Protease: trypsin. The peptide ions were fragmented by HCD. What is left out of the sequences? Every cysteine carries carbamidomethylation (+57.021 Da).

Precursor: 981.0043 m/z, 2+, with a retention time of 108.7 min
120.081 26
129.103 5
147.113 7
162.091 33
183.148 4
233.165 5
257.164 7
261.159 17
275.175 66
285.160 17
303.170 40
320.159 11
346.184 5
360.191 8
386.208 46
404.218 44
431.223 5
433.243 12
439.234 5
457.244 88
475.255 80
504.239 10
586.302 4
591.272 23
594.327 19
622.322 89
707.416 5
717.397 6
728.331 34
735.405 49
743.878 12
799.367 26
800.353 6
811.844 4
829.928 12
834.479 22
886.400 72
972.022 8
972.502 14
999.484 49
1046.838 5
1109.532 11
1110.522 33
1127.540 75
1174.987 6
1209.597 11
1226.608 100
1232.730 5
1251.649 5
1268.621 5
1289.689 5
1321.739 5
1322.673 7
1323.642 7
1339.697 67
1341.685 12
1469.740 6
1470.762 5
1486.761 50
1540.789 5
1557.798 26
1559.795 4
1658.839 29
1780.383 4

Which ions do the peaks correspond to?
immonium F 120.081
y(1)-H2O 129.103
y(1) 147.113
a(1) 162.091
y(2) 261.159
a(2) 275.175
b(2)-H2O 285.160
b(2) 303.170
TAF internal 320.159
b(3)-H2O 386.208
b(3) 404.218
LTAF internal 433.243
b(4)-H2O 457.244
b(4) 475.255
y(4) 504.239
y(5) 591.272
a(5) 594.327
b(5) 622.322
a(6) 707.416
b(6)-H2O 717.397
y(6) 728.331
b(6) 735.405
y(13)^2 743.878
y(7) 799.367
y(15)^2 829.928
b(7) 834.479
y(8) 886.400
p-NH3^2 972.502
y(9) 999.484
y(10)-H2O 1109.532
y(10)-NH3 1110.522
y(10) 1127.540
y(11) 1226.608
y(12)-NH3 1322.673
y(12) 1339.697
y(13)-NH3 1469.740
y(13) 1486.761
y(14) 1557.798
y(15) 1658.839

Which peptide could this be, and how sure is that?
{"[+42.0106]-FLTAFLVQISAHSDQNK": "confident, 99%"}

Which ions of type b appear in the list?
b2, b3, b4, b5, b6 and b7.

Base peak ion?
m/z 1226.608: y(11), the last 11 residues (VQISAHSDQNK), charge 1+.

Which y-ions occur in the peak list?
y1, y2, y4, y5, y6, y7, y8, y9, y10, y11, y12, y13, y14 and y15.